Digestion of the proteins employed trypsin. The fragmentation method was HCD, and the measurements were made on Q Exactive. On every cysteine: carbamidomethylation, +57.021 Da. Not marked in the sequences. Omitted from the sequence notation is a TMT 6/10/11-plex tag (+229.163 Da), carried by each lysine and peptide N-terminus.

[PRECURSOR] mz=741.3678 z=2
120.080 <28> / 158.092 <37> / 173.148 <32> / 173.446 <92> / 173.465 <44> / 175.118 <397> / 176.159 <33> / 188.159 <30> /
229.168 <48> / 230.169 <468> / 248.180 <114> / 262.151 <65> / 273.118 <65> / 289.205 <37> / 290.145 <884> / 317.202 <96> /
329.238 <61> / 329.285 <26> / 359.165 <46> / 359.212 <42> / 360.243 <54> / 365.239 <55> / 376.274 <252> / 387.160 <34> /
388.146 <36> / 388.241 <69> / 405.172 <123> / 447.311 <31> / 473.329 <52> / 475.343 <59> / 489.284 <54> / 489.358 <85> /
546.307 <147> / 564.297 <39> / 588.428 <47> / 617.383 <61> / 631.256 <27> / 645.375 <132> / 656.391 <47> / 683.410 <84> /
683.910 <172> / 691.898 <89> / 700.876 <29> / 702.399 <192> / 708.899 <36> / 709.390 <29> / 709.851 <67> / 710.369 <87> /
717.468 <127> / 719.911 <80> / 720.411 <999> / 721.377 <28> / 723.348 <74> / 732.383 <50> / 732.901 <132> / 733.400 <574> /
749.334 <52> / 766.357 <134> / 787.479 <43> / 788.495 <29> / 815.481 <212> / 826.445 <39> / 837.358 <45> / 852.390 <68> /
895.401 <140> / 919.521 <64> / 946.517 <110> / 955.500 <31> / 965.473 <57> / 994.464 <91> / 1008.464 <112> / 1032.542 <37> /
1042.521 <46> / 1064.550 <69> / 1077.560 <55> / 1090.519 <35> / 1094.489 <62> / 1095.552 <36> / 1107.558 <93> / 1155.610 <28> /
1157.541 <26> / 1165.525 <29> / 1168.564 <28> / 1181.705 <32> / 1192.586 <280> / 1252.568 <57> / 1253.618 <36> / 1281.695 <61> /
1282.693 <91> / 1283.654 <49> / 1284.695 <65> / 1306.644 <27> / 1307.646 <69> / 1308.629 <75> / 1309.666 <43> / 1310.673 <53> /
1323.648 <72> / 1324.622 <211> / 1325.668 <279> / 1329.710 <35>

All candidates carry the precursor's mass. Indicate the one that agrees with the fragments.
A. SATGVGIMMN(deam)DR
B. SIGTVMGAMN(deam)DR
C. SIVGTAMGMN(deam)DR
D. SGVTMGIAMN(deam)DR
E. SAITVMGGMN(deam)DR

Candidate A.

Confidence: confident
Assigned peaks: y1-NH3 (158.092), y1 (175.118), tag ion (230.169), y2-NH3 (273.118), a1 (289.205), y2 (290.145), b1 (317.202), a2 (360.243), y3-H2O (387.160), y3-NH3 (388.146), b2 (388.241), y3 (405.172), b3 (489.284), b4 (546.307), a5 (617.383), b5 (645.375), b6 (702.399), b7 (815.481), y7 (837.358), b8 (946.517), b9 (1077.560), y10 (1094.489), y11 (1165.525), b10 (1192.586)